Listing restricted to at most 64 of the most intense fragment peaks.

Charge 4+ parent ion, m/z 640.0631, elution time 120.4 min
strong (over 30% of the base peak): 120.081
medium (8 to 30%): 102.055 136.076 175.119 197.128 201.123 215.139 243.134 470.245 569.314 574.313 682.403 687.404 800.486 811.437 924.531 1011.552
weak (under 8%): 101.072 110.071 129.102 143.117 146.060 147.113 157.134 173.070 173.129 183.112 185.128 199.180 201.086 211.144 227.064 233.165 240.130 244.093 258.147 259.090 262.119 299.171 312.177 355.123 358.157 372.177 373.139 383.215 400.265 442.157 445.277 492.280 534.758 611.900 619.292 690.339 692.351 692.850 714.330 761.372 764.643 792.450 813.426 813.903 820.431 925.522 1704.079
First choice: EVIEENFAELEDQSLEIVSAHR
Confidence: almost certain, 98%
Mass error: -4.3 ppm
Intensity explained: 60%
Organism: Mus musculus
Observed mass: 2556.223 Da
Stretches of unproven order: E1-N6, F7-A8, E9-L10, E11-Q13
Fragment annotation:
| m/z | ion |
|---|---|
| 120.081 | immonium F |
| 201.123 | a(2) |
| 569.314 | y(5) |
| 470.245 | y(4) |
| 102.055 | a(1) |
| 811.437 | y(7) |
| 243.134 | int IE |
| 175.119 | y(1) |
| 1011.552 | y(9) |
| 215.139 | int IE-CO |
| 682.403 | y(6) |
| 924.531 | y(8) |
| 244.093 | int EN |
| 692.850 | y(12)^2 isotope |
| 692.351 | y(12)^2 |
| 714.330 | b(6) |
| 312.177 | y(2) |
| 101.072 | immonium Q |
| 383.215 | y(3) |
| 813.426 | y(14)^2 |
| 201.086 | int AE |
| 110.071 | immonium H |
| 258.147 | int VSA |
| 372.177 | int IEE |
| 259.090 | int EE |
| 262.119 | int NF |
| 358.157 | int LED |

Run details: Species of origin: Mus musculus. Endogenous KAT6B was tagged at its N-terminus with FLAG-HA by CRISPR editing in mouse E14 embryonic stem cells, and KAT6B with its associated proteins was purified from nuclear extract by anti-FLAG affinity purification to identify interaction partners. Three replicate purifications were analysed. Conditions of this sample: strain: E14 embryonic stem cells; material: nuclear extract; genotype: endogenous N-terminal FLAG-HA-tagged Kat6b; treatment: FLAG affinity purification, bait KAT6B; extract: anti-FLAG pull-down eluate, in-gel trypsin digest. The peptides result from digestion with trypsin. Acquired on Orbitrap Fusion Lumos with HCD.